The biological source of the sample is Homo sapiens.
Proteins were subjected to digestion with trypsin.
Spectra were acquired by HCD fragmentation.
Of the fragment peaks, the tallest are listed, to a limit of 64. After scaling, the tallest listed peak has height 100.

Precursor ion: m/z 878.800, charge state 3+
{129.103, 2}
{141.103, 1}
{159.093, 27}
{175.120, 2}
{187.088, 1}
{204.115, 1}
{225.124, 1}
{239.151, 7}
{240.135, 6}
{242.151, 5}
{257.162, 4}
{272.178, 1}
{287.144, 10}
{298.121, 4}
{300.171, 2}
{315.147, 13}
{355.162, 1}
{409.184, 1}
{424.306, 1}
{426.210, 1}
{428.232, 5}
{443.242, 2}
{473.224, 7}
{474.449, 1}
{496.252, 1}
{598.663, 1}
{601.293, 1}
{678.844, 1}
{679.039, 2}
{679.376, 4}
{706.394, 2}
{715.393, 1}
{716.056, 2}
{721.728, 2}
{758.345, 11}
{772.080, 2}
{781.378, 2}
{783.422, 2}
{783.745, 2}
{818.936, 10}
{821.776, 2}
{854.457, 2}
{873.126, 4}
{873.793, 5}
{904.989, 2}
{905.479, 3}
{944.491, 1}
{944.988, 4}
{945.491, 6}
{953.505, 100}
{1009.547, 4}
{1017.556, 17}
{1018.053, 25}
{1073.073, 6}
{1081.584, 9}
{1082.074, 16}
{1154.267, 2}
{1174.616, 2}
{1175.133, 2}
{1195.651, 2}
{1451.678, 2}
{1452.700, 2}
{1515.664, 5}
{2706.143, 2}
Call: [Acetyl]-MLWQKPTAPEQAPAPARPYQGVR
How sure: highly likely
Other possibilities: none close
PTMs: acetylation on the N-terminus
Backbone bonds with an ion: 7 of 22
Protein's organism: Homo sapiens
Neutral mass: 2633.378 Da
Order not shown by the fragments: M1-L2, P6-T7, P9-V22
Matched peaks:
{129.103, 2} unassigned
{141.103, 1} unassigned
{159.093, 27} immonium W
{175.120, 2} y1
{187.088, 1} unassigned
{204.115, 1} unassigned
{225.124, 1} unassigned
{239.151, 7} unassigned
{240.135, 6} int APA
{242.151, 5} unassigned
{257.162, 4} y2-NH3
{272.178, 1} int LW-CO
{287.144, 10} b2
{298.121, 4} unassigned
{300.171, 2} int LW
{315.147, 13} int WQ
{355.162, 1} int PEQ
{409.184, 1} unassigned
{424.306, 1} unassigned
{426.210, 1} unassigned
{428.232, 5} int LWQ
{443.242, 2} int WQK
{473.224, 7} b3
{474.449, 1} unassigned
{496.252, 1} unassigned
{598.663, 1} unassigned
{601.293, 1} unassigned
{678.844, 1} unassigned
{679.039, 2} unassigned
{679.376, 4} unassigned
{706.394, 2} unassigned
{715.393, 1} unassigned
{716.056, 2} unassigned
{721.728, 2} unassigned
{758.345, 11} unassigned
{772.080, 2} unassigned
{781.378, 2} unassigned
{783.422, 2} y21+++
{783.745, 2} unassigned
{818.936, 10} y15++
{821.776, 2} unassigned
{854.457, 2} y16++
{873.126, 4} parent-NH3+++
{873.793, 5} unassigned
{904.989, 2} unassigned
{905.479, 3} unassigned
{944.491, 1} unassigned
{944.988, 4} y18-NH3++
{945.491, 6} y18-NH3++ isotope
{953.505, 100} y18++
{1009.547, 4} unassigned
{1017.556, 17} y19++
{1018.053, 25} y19++ isotope
{1073.073, 6} y20-NH3++
{1081.584, 9} y20++
{1082.074, 16} unassigned
{1154.267, 2} unassigned
{1174.616, 2} y21++
{1175.133, 2} unassigned
{1195.651, 2} unassigned
{1451.678, 2} unassigned
{1452.700, 2} unassigned
{1515.664, 5} unassigned
{2706.143, 2} unassigned